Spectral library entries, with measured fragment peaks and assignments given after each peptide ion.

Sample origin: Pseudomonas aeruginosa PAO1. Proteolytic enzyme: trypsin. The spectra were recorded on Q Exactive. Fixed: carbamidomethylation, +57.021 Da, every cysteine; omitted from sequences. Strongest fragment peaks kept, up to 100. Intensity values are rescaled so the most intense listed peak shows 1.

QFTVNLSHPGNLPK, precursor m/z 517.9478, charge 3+
110.071;0.51 (immonium H),
120.081;0.29 (immonium F),
126.037;0.12,
129.102;0.27 (y1-H2O),
130.086;0.09 (y1-NH3),
134.993;0.09,
136.075;0.08,
142.032;0.04,
147.112;0.23 (y1),
153.004;0.13,
157.133;0.22,
160.043;0.04,
171.112;0.09,
173.128;0.38 (internal TV-CO),
175.053;0.04,
175.119;0.11,
176.020;0.15,
177.003;0.08,
178.015;0.08,
178.053;0.07,
185.128;0.14,
186.091;0.07,
187.054;0.04,
195.014;0.18,
198.004;0.08,
200.139;0.10 (internal NL-CO),
201.123;0.10 (internal TV),
209.041;0.23,
210.025;0.40,
212.041;0.07,
214.118;0.04 (internal VN),
215.030;0.19,
216.014;0.08,
225.098;0.08 (internal SH),
226.155;0.11 (y2-H2O),
228.134;0.09 (internal NL),
230.129;0.12,
231.112;0.40,
233.041;0.12,
244.165;0.54 (y2),
248.139;0.17 (a2),
258.123;0.09 (b2-H2O),
259.107;0.08 (b2-NH3),
260.196;0.10,
269.124;0.18 (internal PGN),
271.002;0.06,
289.013;0.10,
289.997;0.03,
302.134;0.03,
303.176;0.14,
307.024;0.33,
313.187;0.11 (y6²⁺),
315.166;0.09 (internal TVN),
332.158;0.04,
354.213;0.15,
359.171;0.03 (b3-H2O),
360.156;0.15 (b3-NH3),
381.716;0.13 (y7²⁺),
382.209;0.20 (internal PGNL),
413.215;0.18,
425.231;0.07 (y8²⁺),
452.226;0.04 (internal NLSH),
455.232;0.07 (b8-H2O²⁺),
481.774;0.11 (y9²⁺),
497.269;0.03,
508.290;0.06,
508.788;0.10,
511.943;0.20 (parent-H2O³⁺),
528.311;0.04 (y5),
530.283;0.12 (y10-NH3²⁺),
533.281;0.03,
538.797;0.42 (y10²⁺),
544.280;0.03,
572.283;0.11 (b5-H2O),
573.277;0.04,
588.334;0.17 (y11²⁺),
589.287;0.21 (b11-H2O²⁺),
606.300;0.03,
625.366;1.00 (y6),
631.837;0.04,
638.853;0.16 (y12²⁺),
645.832;0.04 (b12-H2O²⁺),
675.394;0.03,
683.415;0.07,
683.914;0.11,
685.367;0.12 (b6-H2O),
718.931;0.09,
719.440;0.17,
732.394;0.15,
744.415;0.04,
754.381;0.14,
762.423;0.13 (y7),
772.400;0.15 (b7-H2O),
793.426;0.10,
833.426;0.10,
849.458;0.29 (y8),
909.460;0.03 (b8-H2O),
921.480;0.07,
1033.530;0.07,
1076.581;0.09 (y10)
Confidence in the match: 99%

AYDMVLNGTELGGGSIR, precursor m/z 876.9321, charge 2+
129.102;0.12,
136.075;0.08 (immonium Y),
175.118;0.13 (y1),
207.112;0.13 (a2),
210.025;0.08,
215.997;0.07,
231.116;0.08 (internal MV),
235.106;0.07 (b2),
279.095;0.07 (internal YD),
325.017;0.32,
346.143;0.12 (internal DMV),
350.134;0.79 (b3),
362.885;0.07,
373.220;0.08,
405.175;0.10,
481.173;0.10 (b4),
535.221;0.10,
546.296;0.16 (y6),
561.657;0.11,
580.246;0.09 (b5),
659.382;0.11 (y7),
660.697;0.11,
714.407;0.11,
788.426;0.11 (y8),
792.495;0.09,
889.467;0.09 (y9),
942.030;0.10,
946.499;0.56 (y10),
947.491;0.09,
1024.536;0.13,
1041.579;0.13,
1060.537;0.68 (y11),
1173.628;1.00 (y12),
1272.678;0.24 (y13)
Confidence in the match: 99%

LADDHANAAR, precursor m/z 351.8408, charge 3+
84.082;0.02,
85.102;0.03,
86.097;1.00 (immonium L/I),
101.061;0.02,
110.072;0.24 (immonium H),
110.084;0.02,
112.087;0.02 (immonium R-NH3),
120.082;0.02,
123.045;0.02,
129.102;0.08,
131.082;0.03,
141.048;0.70,
141.065;0.02,
143.118;0.02,
157.133;0.13 (a2),
158.093;0.03 (y1-NH3),
159.077;0.02 (internal AD-CO),
167.093;0.03,
175.119;0.18 (y1),
181.108;0.02,
185.129;0.02 (b2),
187.071;0.03 (internal AD),
195.088;0.12,
197.012;0.08,
225.008;0.06,
225.033;0.02,
225.098;0.02 (internal DH-CO),
246.155;0.02 (y2),
252.923;0.03,
253.093;0.07 (internal DH),
255.970;0.02,
317.193;0.03 (y3),
320.169;0.22 (y6²⁺),
323.158;0.06,
324.130;0.02 (internal DHA),
334.149;0.02,
334.649;0.03,
337.702;0.02,
342.708;0.02,
350.110;0.02,
360.165;0.02,
368.120;0.05 (internal DDH),
377.684;0.17 (y7²⁺),
393.225;0.03,
395.216;0.02,
411.161;0.06,
426.194;0.03 (y8-H2O²⁺),
431.238;0.20 (y4),
435.198;0.21 (y8²⁺),
439.156;0.07 (internal ADDH),
461.707;0.05 (y9-H2O²⁺),
462.211;0.07,
470.715;0.47 (y9²⁺),
502.274;0.36 (y5),
508.253;0.13,
510.194;0.03,
639.336;0.03 (y6),
695.271;0.02
Confidence in the match: 99%

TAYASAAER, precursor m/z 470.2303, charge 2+
74.061;0.19 (a1),
84.045;0.01 (immonium E-H2O),
101.071;0.10,
136.076;1.00 (immonium Y),
145.097;0.95 (a2),
159.076;0.01 (internal AS),
173.092;0.54 (b2),
175.119;0.15 (y1),
207.113;0.29 (internal AY-CO),
207.131;0.01,
225.098;0.05,
226.120;0.01,
235.107;0.18 (internal AY),
274.185;0.01,
287.134;0.02 (y2-NH3),
291.135;0.06,
304.163;0.02 (y2),
318.144;0.03 (b3-H2O),
336.155;0.12 (b3),
358.171;0.01 (y3-NH3),
366.669;0.01,
375.200;0.07 (y3),
375.683;0.01,
384.187;0.01 (y7²⁺),
407.188;0.01 (b4),
439.208;0.02,
446.236;0.13 (y4),
461.223;0.01 (parent-H2O²⁺),
516.242;0.01 (y5-NH3),
533.268;0.62 (y5),
586.294;0.04 (y6-H2O),
604.305;0.54 (y6),
714.395;0.03,
767.368;0.48 (y7),
838.401;0.03 (y8)
Confidence in the match: 99%

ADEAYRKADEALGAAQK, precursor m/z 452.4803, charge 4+
129.066;0.09 (internal GA),
129.102;0.15 (y1-H2O),
130.086;0.08 (y1-NH3),
130.998;0.03,
136.076;0.07 (immonium Y),
136.973;0.05,
141.066;0.20,
143.082;0.02 (internal AA),
147.113;0.13 (y1),
155.081;0.06,
157.134;0.02,
159.076;0.16 (a2),
159.092;0.07,
160.043;0.01,
170.060;0.04,
171.113;0.02 (internal LG),
173.092;0.03 (internal EA-CO),
175.119;0.03,
178.053;0.20,
183.076;0.05 (internal EA-H2O),
187.071;0.35 (b2),
200.103;0.23 (internal AQ),
201.087;0.09 (internal EA),
209.126;0.04 (y4²⁺),
210.026;0.05,
217.082;0.09 (internal DE-CO),
217.129;0.09,
222.991;0.15,
223.987;0.02,
237.637;0.04 (y5²⁺),
239.040;0.02,
239.150;0.03,
240.134;0.05,
241.039;0.02,
245.077;0.15 (internal DE),
254.963;0.08,
257.160;0.09 (y2-H2O),
258.144;0.17 (y2-NH3),
275.171;0.09 (y2),
294.181;0.03 (y6²⁺),
298.104;0.04 (b3-H2O),
311.172;0.05,
316.114;0.25 (b3),
316.149;0.02,
328.161;0.06 (internal GAAQ),
329.181;0.02 (y3-NH3),
346.208;0.34 (y3),
369.140;0.03 (b4-H2O),
387.149;0.08 (b4),
398.191;0.03,
408.704;0.04 (b7-H2O²⁺),
417.245;0.15 (y4),
417.708;0.04 (b7²⁺),
439.228;0.06,
444.223;0.02 (b8-H2O²⁺),
457.241;0.04 (y5-NH3),
474.267;1.00 (y5),
490.277;0.04,
494.750;0.02,
495.241;0.02,
498.270;0.02,
502.239;0.02,
503.752;0.08,
508.744;0.05,
510.740;0.10 (b9²⁺),
517.750;0.04,
523.751;0.04,
546.266;0.03,
557.253;0.02,
560.292;0.04,
561.264;0.10,
566.258;0.04 (b10-H2O²⁺),
575.260;0.11 (b10²⁺),
579.288;0.06 (y16³⁺),
587.353;0.13 (y6),
587.778;0.02,
588.272;0.03,
596.784;0.16,
600.316;0.02,
601.777;0.05 (b11-H2O²⁺),
609.296;0.04,
610.780;0.19 (b11²⁺),
617.809;0.04,
653.328;0.06,
671.347;0.10,
705.371;0.03,
706.322;0.04,
746.388;0.01,
746.902;0.02,
763.375;0.03,
816.399;0.06 (b7-H2O),
834.410;0.30 (b7),
877.451;0.01 (a8),
887.437;0.04 (b8-H2O),
905.446;0.24 (b8),
947.499;0.02,
1016.479;0.04,
1020.482;0.04 (b9),
1034.491;0.10,
1149.513;0.05 (b10)
Confidence in the match: 99%